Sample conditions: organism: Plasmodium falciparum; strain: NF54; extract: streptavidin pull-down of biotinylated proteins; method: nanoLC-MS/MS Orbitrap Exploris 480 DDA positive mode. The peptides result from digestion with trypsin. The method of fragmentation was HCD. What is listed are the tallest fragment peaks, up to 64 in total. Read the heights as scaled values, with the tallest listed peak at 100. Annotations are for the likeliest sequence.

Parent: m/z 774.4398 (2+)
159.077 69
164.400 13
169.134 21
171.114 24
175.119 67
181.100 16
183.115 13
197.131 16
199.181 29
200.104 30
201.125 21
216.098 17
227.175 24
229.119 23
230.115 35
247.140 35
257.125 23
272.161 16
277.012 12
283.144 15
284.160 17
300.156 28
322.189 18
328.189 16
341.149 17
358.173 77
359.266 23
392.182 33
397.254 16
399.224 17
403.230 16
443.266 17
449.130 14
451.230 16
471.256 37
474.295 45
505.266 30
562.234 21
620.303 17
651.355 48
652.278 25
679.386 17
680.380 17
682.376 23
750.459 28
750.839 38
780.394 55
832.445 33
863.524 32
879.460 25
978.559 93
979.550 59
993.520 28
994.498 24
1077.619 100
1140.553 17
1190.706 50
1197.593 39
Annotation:
* 159.077 = b(2)+
* 230.115 = b(3)+
* 257.125 = internal-GAQ
* 328.189 = internal-LVD
* 341.149 = b(4)-NH3+
* 358.173 = b(4)+
* 359.266 = y(3)+
* 392.182 = internal-DLY
* 443.266 = a(5)+
* 471.256 = b(5)+
* 474.295 = y(4)+
* 505.266 = internal-DLYI
* 863.524 = y(7)+
* 978.559 = y(8)+
* 1077.619 = y(9)+
* 1190.706 = y(10)+
Proposed peptide: TGAQLVDLYIDLVK - 99%
Theoretical neutral mass: 1546.8607 Da
Precursor error: +2.8 ppm
Intensity explained: 40%
Bonds covered: 8 of 13
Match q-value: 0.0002
Order not shown by the fragments: T1-G2, L8-I10, L12-K14